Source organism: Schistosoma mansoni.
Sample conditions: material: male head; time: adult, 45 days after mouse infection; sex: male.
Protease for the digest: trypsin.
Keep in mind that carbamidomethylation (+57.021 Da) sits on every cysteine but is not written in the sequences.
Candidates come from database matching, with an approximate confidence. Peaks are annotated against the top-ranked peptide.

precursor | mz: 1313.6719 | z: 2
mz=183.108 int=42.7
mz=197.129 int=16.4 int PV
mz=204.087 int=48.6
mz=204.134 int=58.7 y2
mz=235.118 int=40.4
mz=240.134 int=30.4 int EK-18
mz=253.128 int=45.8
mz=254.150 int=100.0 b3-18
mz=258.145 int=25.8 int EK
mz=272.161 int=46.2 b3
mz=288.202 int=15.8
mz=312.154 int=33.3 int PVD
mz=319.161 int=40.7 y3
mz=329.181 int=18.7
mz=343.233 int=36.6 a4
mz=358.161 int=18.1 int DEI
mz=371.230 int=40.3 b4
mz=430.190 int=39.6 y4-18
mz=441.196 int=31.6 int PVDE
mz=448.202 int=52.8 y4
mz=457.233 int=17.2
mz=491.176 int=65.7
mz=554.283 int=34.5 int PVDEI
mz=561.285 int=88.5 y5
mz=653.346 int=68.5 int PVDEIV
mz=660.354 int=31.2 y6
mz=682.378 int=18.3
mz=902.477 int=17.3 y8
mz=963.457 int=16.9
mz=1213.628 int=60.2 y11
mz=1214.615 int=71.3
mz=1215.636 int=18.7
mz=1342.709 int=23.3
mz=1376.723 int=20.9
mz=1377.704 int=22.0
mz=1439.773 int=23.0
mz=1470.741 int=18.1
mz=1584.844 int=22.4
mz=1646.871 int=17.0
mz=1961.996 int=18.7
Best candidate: LSAVYGGTYMLEKPVDEIVIEDGK, probability 0.90
Calculated monoisotopic mass: 2625.3248 Da | Order not shown by the fragments: L1-A3, Y5-K13, P14-D16, E17-I18, G23-K24